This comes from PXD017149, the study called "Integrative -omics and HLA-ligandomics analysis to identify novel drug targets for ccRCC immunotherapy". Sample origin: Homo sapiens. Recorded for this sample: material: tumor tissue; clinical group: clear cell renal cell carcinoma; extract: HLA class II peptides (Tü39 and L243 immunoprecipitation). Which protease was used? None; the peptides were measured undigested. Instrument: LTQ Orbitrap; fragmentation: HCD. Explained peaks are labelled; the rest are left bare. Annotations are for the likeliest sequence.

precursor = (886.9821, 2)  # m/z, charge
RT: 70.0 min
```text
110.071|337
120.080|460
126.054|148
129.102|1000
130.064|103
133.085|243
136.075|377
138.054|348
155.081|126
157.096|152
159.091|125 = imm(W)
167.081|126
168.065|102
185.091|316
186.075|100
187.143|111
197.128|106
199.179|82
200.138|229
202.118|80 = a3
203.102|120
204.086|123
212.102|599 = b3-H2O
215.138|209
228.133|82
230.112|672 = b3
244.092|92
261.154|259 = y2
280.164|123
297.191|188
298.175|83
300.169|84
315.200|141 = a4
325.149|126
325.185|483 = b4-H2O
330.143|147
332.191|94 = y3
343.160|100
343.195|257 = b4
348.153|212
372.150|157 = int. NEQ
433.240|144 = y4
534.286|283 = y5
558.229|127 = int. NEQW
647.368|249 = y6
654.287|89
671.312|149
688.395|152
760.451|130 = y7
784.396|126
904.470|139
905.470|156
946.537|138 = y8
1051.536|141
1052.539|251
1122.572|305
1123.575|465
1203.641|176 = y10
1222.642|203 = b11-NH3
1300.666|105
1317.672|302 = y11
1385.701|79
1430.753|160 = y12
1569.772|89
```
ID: GATLINEQWLLTTAKN, confident
Mods: none
Chemical formula: C79H129N21O25
Monoisotopic mass: 1771.9468 Da
Residues whose order the peaks leave open: G1-T3, E7-Q8, K15-N16
Probably co-isolated: TTPSYVAFTDTERLIG (2+), giving 203.10 b2 | 688.40 y6 | 904.47 y8 | 1051.54 y9 | 1122.57 y10